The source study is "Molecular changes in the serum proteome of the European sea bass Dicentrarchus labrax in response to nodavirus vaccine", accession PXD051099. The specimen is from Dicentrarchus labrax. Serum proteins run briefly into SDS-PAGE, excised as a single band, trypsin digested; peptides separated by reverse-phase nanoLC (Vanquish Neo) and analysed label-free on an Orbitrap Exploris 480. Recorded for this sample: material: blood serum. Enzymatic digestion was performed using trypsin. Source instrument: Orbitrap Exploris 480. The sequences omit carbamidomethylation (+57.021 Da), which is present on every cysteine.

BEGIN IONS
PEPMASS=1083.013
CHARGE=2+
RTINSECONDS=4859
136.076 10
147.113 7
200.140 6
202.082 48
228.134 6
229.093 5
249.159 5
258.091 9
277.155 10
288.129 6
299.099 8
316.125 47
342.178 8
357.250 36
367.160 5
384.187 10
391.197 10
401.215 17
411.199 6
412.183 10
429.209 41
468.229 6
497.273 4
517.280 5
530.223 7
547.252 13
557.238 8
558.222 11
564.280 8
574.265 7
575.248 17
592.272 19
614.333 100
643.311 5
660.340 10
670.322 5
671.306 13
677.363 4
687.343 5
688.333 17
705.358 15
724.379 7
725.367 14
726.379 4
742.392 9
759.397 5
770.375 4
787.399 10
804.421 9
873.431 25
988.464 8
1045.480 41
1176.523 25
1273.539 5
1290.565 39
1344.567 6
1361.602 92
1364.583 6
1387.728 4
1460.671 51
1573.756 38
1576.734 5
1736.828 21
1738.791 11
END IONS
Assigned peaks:
y_1 +K	147.113
y_3 +PL	357.250
y_4 +C	517.280
y_5 +P	614.333
y_6 +Q	742.392
y_7 +M	873.431
y_8 +D	988.464
y_9 +G	1045.480
y_10 +M	1176.523
y_11 +N	1290.565
y_12 +A	1361.602
y_13 +V	1460.671
y_14 +L	1573.756
y_15 +Y	1736.828
b_2 +SN	202.082
b_3 +N	316.125
b_4 +L	429.209
b_5 +Y	592.272
b_6 +L	705.358
b_7 +V	804.421
y_6-NH3	725.367
y_11-NH3	1273.539
y_12-NH3	1344.567
b_3-NH3	299.099
b_4-H2O	411.199
b_4-NH3	412.183
b_5-H2O	574.265
b_5-NH3	575.248
b_6-H2O	687.343
b_6-NH3	688.333
b_7-NH3	787.399
a_3	288.129
a_4	401.215
a_5	564.280
a_6	677.363
internal NL-CO	200.140
internal NL	228.134
internal NN	229.093
internal LY-CO	249.159
internal PC	258.091
internal LY	277.155
internal NNL	342.178
internal NLY	391.197
internal PCPL	468.229
imm. Y	136.076
Potential peptides:
1) SNNLYLVANMGDMQPCPLK	very high, 99%
Elemental formula: C92H149N25O29S3
Monoisotopic mass: 2164.0115 Da
Matched intensity: 87%
Backbone bonds with an ion: 16 of 18
Protein match: Biotinidase (A0A8C4ELY3)
Location: 153-171
Protein's organism: Dicentrarchus labrax
Stretches of unproven order: S1-N2, P17-L18